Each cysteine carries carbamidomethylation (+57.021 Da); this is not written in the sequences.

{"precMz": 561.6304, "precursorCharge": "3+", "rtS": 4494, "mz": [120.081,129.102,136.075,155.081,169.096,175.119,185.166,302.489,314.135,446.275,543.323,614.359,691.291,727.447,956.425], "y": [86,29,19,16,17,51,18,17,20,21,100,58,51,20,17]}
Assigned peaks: y1 +R (175.119); y4 +GTL (446.275); y5 +P (543.323); y6 +A (614.359); y7 +L (727.447); b3 +PTD (314.135); b6 +VYD (691.291); b9 +PPA (956.425); PG internal (155.081); PA internal (169.096); imm(Y) (136.075)
Likeliest peptide: PTDVYDPPALAPGTLR (highly likely)
Formula: C76H119N19O24 | Calculated mass: 1681.8675 Da | Mass error: +1.1 ppm | Cleavages seen: 7 of 15

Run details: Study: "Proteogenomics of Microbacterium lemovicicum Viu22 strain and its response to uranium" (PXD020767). Taxon: Microbacterium sp. LEw-1055. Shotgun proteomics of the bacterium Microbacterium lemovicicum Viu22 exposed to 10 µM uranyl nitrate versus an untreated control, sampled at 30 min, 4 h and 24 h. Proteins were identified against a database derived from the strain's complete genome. Sample conditions: strain: Viu22. Enzymatic digestion was performed using trypsin. Measurements were performed with Q Exactive HF as the instrument.